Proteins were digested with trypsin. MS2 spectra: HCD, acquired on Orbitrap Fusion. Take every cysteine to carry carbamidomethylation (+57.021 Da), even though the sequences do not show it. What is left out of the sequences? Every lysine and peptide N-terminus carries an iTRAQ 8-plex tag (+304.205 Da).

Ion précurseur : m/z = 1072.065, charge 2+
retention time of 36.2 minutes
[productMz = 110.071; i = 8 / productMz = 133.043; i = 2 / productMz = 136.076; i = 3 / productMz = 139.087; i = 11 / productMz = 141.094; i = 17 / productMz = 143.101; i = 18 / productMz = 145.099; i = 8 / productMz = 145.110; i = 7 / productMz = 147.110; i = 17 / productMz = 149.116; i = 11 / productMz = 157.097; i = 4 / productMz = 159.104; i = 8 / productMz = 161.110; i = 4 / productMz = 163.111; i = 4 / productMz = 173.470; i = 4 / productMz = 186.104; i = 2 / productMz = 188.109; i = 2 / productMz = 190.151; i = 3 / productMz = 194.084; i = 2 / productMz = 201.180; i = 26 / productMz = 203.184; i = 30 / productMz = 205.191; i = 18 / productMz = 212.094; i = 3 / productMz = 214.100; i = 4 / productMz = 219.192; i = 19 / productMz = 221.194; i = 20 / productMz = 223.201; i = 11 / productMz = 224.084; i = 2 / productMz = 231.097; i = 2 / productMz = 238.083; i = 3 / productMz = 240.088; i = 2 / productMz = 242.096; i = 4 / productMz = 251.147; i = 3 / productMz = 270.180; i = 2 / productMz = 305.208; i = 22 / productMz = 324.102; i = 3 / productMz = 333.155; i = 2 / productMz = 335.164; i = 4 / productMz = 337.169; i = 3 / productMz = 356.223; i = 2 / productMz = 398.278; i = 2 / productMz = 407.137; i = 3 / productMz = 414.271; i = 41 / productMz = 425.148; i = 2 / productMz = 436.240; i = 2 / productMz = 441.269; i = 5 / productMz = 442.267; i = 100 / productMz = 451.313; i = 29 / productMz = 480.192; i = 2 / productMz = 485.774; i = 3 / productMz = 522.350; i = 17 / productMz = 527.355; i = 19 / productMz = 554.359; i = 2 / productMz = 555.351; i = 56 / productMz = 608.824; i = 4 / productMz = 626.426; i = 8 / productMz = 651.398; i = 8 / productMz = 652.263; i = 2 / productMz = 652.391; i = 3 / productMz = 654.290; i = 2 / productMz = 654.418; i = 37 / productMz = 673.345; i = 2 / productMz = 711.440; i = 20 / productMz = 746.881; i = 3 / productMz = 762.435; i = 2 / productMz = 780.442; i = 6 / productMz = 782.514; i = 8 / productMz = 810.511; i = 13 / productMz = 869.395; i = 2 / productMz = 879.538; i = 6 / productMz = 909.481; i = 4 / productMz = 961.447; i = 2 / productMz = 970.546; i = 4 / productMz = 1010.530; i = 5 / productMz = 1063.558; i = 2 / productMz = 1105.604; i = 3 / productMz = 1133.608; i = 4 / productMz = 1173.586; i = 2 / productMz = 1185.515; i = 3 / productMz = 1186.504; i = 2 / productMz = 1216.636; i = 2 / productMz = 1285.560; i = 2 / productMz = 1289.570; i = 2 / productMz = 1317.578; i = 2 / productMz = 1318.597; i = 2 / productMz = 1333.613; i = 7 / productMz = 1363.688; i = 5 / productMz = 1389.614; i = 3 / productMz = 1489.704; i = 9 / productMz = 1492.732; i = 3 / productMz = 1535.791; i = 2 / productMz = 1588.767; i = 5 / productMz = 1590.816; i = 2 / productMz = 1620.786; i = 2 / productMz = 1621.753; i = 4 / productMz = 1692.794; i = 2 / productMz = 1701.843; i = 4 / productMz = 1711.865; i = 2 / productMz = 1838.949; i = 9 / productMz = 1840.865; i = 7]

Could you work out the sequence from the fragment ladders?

Precursor at m/z 1072.065 and 2+, hence neutral mass 2142.115 Da.

The y ions, taken from the C-terminus, build up from water plus a proton (19.018):
y1 451.313: +432.295 = K(+304.21)
y2 522.350: +71.037 = A
y3 651.398: +129.048 = E
y4 780.442: +129.044 = E
y5 909.481: +129.039 = E
y6 1010.530: +101.049 = T
y7 1173.586: +163.056 = Y
y8 1333.613: +160.027 = C(+57.02)
y 1489.704: +156.091 = a gap that could be R, or G + V
y 1588.767: +99.063 = V
y 1701.843: +113.076 = L/I
The last y ion falls 441.28 short of MH+, which corresponds to H with the terminal +304.21

b series, N-terminal residue first, counted from a proton (1.007):
b1 442.267: +441.260 = H with the terminal +304.21
b2 555.351: +113.084 = L/I
b3 654.418: +99.067 = V
b4 711.440: +57.022 = G
b5 810.511: +99.071 = V
b6 970.546: +160.035 = C(+57.02)
b7 1133.608: +163.062 = Y
b9 1363.688: +230.080 = a gap that could be E + T
b10 1492.732: +129.044 = E
b12 1692.794: +200.062 = a gap that could be A + E
Subtracting water and the last b ion from MH+: 432.32 = K(+304.21)

Matched to HLVGVCYTEEEAK, 2142.124 Da calc. Caveat: nothing in these steps tells L from I.

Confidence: confident, 99%
Peaks accounted for: 110.071 [immonium H], 133.043 [immonium C(cam)], 136.076 [immonium Y], 157.097 [internal-VG], 231.097 [internal-TE], 270.180 [internal-LVG], 305.208 [whole tag], 407.137 [internal-CYT-H2O], 414.271 [a1+], 425.148 [internal-CYT], 442.267 [b1+], 451.313 [y1+], 485.774 [b6++], 522.350 [y2+], 527.355 [a2+], 555.351 [b2+], 608.824 [b8-H2O++], 626.426 [a3+], 651.398 [y3+], 654.418 [b3+], 673.345 [b9-H2O++], 711.440 [b4+], 746.881 [b10++], 762.435 [y4-H2O+], 780.442 [y4+], 782.514 [a5+], 810.511 [b5+], 909.481 [y5+], 970.546 [b6+], 1010.530 [y6+], 1063.558 [parent-NH3++], 1105.604 [a7+], 1133.608 [b7+], 1173.586 [y7+], 1216.636 [b8-H2O+], 1333.613 [y8+], 1363.688 [b9+], 1489.704 [y10+], 1492.732 [b10+], 1588.767 [y11+], 1621.753 [b11+], 1692.794 [b12+], 1701.843 [y12+]